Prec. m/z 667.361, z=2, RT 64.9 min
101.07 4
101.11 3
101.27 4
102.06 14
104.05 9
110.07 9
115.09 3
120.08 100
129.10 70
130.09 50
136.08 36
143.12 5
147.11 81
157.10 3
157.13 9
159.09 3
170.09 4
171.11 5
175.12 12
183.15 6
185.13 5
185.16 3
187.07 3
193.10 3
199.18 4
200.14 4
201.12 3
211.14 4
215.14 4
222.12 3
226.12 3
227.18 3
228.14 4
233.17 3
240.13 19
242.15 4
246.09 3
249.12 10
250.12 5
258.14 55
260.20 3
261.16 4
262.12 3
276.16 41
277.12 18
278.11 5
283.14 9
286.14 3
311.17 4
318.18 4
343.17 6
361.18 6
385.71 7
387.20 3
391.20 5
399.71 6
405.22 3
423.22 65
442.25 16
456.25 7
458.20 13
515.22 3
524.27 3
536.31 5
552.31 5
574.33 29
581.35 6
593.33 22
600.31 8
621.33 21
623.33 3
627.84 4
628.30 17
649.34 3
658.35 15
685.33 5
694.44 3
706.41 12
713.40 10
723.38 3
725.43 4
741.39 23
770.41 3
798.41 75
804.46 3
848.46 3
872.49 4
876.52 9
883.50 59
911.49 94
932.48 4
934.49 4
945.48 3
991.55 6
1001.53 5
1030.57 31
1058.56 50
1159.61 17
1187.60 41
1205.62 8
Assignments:
- y(1) +K, 147.11
- y(2) +E, 276.16
- y(3) +F, 423.22
- y(4) +I, 536.31
- y(5) +G, 593.33
- y(6) +L, 706.41
- y(8) +GI, 876.52
- y(9) +D, 991.55
- y(10)++ +R, 574.33
- b(2) +AD, 187.07
- b(3) +R, 343.17
- b(4) +D, 458.20
- b(5) +G, 515.22
- b(6) +I, 628.30
- b(7) +L, 741.39
- b(8) +G, 798.41
- b(8)++, 399.71
- b(9) +I, 911.49
- b(9)++, 456.25
- b(10) +F, 1058.56
- b(11) +E, 1187.60
- y(1)-H2O, 129.10
- y(1)-NH3, 130.09
- y(2)-H2O, 258.14
- y(3)-H2O, 405.22
- y(11)-NH3++, 623.33
- b(7)-H2O, 723.38
- b(8)-NH3++, 391.20
- a(6), 600.31
- a(7), 713.40
- a(9), 883.50
- a(10), 1030.57
- a(11), 1159.61
- prec-H2O++, 658.35
- internal GI-CO, 143.12
- internal GI, 171.11
- internal IL-CO, 199.18
- internal IL, 227.18
- internal IF-CO, 233.17
- internal FE-CO, 249.12
- internal IF, 261.16
- internal FE, 277.12
- internal DGI, 286.14
- internal GIF, 318.18
- K immonium, 101.11
- E immonium, 102.06
- F immonium, 120.08
Candidate: ADRDGILGIFEK, 0.99
Modified residues: none | Chemical formula: C59H96N16O19 | Theoretical neutral mass: 1332.7038 Da | Matched intensity: 78% | Cleavages seen: 10 of 11 | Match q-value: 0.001 | Precursor neutral mass: 1332.707 Da | Order not fixed by the main ion series: A1-D2

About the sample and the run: The material is from Maribacter sp. MAR_2009_72. Experimental condition: strain: MAR_2009_72 (DSM 29384); material: cells; medium: HaHa_100V with 0.3 g/L casamino acids; treatment: galactose; dose: 2 g/L; time: harvest at OD600 0.25. The proteins underwent trypsin digestion. Peptides were fragmented with HCD and the spectra were recorded on Q Exactive HF.